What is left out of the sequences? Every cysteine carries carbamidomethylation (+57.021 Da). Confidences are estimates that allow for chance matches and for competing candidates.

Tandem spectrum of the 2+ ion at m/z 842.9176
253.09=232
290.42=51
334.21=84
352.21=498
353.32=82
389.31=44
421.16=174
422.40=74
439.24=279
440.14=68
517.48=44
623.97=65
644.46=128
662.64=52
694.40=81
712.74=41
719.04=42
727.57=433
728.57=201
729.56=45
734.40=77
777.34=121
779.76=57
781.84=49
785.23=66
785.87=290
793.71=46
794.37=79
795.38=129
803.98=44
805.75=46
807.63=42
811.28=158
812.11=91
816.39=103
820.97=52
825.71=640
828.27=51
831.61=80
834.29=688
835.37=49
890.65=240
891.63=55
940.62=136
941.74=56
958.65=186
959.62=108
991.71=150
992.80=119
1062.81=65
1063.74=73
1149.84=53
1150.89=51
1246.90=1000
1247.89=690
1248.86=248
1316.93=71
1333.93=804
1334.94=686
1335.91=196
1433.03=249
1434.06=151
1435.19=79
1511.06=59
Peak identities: 290.42 y2+ | 389.31 y3+ | 517.48 y4+ | 727.57 y6+ | 890.65 y7+ | 991.71 y8+ | 1062.81 y9+ | 1149.84 y10+ | 1246.90 y11+ | 623.97 y11++ | 1333.93 y12+ | 1433.03 y13+ | 785.87 y14++ | 253.09 b2+ | 352.21 b3+ | 439.24 b4+ | 694.40 b7+ | 795.38 b8+ | 958.65 b9+ | 1511.06 b14+ | 1316.93 y12-NH3+ | 334.21 b3-H2O+ | 421.16 b4-H2O+ | 940.62 b9-H2O+ | 834.29 p-H2O++ | 353.32 b3+ 13C | 440.14 b4+ 13C | 728.57 y6+ 13C | 891.63 y7+ 13C | 941.74 b9-H2O+ 13C | 959.62 b9+ 13C | 992.80 y8+ 13C | 1247.89 y11+ 13C | 1334.94 y12+ 13C | 1434.06 y13+ 13C
Putative peptide: DHVSPSATYPLQVDR [near certain, 99%]
Elemental formula: C73H113N21O25
Intensity explained: 74%
Bonds covered: 13 of 14
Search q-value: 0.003
Observed mass: 1683.821 Da

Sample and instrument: Calculus prewashed and demineralised in EDTA or HCl; pellet extracted with GuHCl; soluble/insoluble fractions processed by 3 kDa ultrafiltration, acetone precipitation or SP3 beads; reduced, alkylated, trypsin digested, C18 zip-tip desalted; LC-MS/MS on Orbitrap Elite or Q Exactive. Recorded for this sample: organism: Homo sapiens; material: ancient dental calculus; protein fraction: insoluble (GuHCl). The protein sample was treated with trypsin for digestion. Low-resolution MS/MS; allow 0.5 m/z on fragment masses.